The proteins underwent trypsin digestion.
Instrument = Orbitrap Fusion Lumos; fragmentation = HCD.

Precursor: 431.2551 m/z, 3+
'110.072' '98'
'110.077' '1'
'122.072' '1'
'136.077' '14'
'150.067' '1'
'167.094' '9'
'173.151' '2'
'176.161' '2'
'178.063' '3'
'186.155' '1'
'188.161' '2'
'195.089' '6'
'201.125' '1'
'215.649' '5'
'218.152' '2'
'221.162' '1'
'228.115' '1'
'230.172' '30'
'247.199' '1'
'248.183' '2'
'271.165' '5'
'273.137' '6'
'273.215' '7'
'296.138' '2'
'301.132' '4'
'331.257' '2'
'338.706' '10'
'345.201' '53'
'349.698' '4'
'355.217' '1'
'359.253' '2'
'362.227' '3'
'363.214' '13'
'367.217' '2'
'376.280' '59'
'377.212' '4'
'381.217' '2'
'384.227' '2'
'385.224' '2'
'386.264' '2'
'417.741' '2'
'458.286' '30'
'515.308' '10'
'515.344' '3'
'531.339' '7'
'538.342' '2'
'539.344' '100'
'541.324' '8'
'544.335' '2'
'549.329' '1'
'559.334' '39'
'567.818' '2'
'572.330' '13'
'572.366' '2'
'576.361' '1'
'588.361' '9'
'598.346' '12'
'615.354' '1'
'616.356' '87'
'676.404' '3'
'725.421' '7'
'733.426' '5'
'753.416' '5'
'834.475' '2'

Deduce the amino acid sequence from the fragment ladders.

The 3+ precursor ion, m/z 431.2551, has neutral mass 1290.743 Da.

y ladder, starting at 19.018 for water plus a proton, read from the C-terminus:
y1 376.280: +357.262 = K(+229.16)
y2 539.344: +163.064 = Y
y3 676.404: +137.060 = H
y4 733.426: +57.022 = G
y5 834.475: +101.049 = T
What is left from the last y ion to MH+: 457.28 = a gap that may be D + L/I, or E + V, or M + P, after taking off the terminal +229.16 (this step gives no order)

Beginning at a proton (1.007), read the b ions from the N-terminus:
b1 345.201: +344.194 = D with the terminal +229.16
b2 458.286: +113.085 = L/I
b3 559.334: +101.048 = T
b4 616.356: +57.022 = G
b5 753.416: +137.060 = H
Spacing between the final b ion and MH+ minus water: 520.32 = a gap that may be K(+229.16) + Y (this step gives no order)

Matched peptide: (tmt)-DITGHYK(tmt). Calculated mass: 1290.734 Da. Telling L from I takes more than these masses.

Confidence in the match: 0.99
Identified fragments:
m/z 110.072: H immonium
m/z 136.077: Y immonium
m/z 167.094: internal GH-CO
m/z 195.089: internal GH
m/z 230.172: tag ion
m/z 273.137: internal HY-CO
m/z 296.138: internal TGH
m/z 301.132: internal HY
m/z 338.706: y3^2
m/z 345.201: b1
m/z 359.253: y1-NH3
m/z 367.217: y4^2
m/z 376.280: y1
m/z 377.212: b5^2
m/z 417.741: y5^2
m/z 458.286: b2
m/z 531.339: a3
m/z 539.344: y2
m/z 541.324: b3-H2O
m/z 559.334: b3
m/z 588.361: a4
m/z 598.346: b4-H2O
m/z 616.356: b4
m/z 676.404: y3
m/z 725.421: a5
m/z 733.426: y4
m/z 753.416: b5
m/z 834.475: y5